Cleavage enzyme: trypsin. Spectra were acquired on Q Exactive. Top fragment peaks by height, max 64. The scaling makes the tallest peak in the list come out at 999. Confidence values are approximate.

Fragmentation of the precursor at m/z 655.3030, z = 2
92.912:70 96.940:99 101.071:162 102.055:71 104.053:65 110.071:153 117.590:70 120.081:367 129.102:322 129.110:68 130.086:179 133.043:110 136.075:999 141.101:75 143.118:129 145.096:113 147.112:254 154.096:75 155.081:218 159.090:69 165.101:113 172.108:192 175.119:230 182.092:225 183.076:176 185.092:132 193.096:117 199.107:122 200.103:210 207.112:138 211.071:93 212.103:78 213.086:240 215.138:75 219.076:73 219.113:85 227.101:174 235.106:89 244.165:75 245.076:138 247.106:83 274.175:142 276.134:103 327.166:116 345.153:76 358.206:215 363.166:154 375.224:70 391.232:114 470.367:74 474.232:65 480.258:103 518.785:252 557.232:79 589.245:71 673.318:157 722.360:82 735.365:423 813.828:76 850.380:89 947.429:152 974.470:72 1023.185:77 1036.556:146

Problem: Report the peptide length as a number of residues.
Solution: Its length is 11 residues.

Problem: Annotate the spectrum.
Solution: [(101.071, "a1"), (120.081, "imm F"), (129.102, "y1-18"), (130.086, "y1-17"), (136.075, "imm Y"), (147.112, "y1"), (172.108, "a2"), (182.092, "b2-18"), (183.076, "b2-17"), (185.092, "PD-28 internal"), (199.107, "PT internal"), (200.103, "b2"), (207.112, "AY-28 internal"), (213.086, "PD internal"), (235.106, "AY internal"), (276.134, "QF internal"), (327.166, "PTQ internal"), (345.153, "b3-18"), (363.166, "b3"), (474.232, "y8(2+)"), (557.232, "b5-18"), (735.365, "y6"), (850.380, "y7")]

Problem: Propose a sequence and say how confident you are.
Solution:
1. QAYPDPTQFDK [0.99]

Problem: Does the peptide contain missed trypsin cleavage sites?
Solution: Missed cleavages: none.